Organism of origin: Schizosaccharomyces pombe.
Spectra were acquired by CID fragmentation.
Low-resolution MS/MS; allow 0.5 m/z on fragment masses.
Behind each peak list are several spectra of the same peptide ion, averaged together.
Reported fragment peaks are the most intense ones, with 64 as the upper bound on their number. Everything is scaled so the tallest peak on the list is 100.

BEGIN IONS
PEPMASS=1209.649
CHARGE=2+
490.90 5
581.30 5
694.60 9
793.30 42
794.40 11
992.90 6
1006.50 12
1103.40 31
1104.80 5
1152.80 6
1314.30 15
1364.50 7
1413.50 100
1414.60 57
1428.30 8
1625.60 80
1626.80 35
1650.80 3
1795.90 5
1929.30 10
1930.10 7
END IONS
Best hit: LVPLEAGLPDPPDLPQYLLDSR
Match confidence: strong, 90%
Elemental formula: C111H176N26O34; Monoisotopic mass: 2417.2842 Da; Bond coverage: 6 of 21; Protein: TATA-binding protein-associated factor mot1 (mot1, O43065); Taxon: Schizosaccharomyces pombe
Identified fragments: 793.30 [b8], 794.40 [b8 isotope], 1103.40 [y20++], 1152.80 [y21++], 1314.30 [b13], 1413.50 [y12], 1414.60 [y12 isotope], 1625.60 [y14], 1795.90 [y16]